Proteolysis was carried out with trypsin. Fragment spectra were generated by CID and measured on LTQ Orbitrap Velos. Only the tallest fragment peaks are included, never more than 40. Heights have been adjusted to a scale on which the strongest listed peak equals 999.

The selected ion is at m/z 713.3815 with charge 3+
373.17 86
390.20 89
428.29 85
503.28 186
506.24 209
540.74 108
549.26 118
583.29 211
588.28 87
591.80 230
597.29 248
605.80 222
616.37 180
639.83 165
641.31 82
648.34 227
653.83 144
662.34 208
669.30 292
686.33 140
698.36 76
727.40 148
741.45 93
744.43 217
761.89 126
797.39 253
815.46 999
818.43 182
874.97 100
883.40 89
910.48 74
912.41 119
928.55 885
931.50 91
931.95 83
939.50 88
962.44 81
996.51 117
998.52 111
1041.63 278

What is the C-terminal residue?
Lysine [K].

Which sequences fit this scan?
YRGEYKDNALLAQLIQDK (confidence 0.99)

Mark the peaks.
* 815.46 = y7
* 928.55 = y8
* 669.30 = b5
* 1041.63 = y9
* 797.39 = b6
* 597.29 = b10-NH3++
* 605.80 = b10++
* 744.43 = y6
* 506.24 = b4
* 662.34 = b11++
* 503.28 = y4
* 818.43 = b14++
* 616.37 = y5
* 727.40 = y6-NH3
* 653.83 = b11-NH3++
* 761.89 = b13++
* 549.26 = b9++
* 996.51 = b17++
* 540.74 = b9-NH3++
* 874.97 = b15++
* 390.20 = y3
* 373.17 = y3-NH3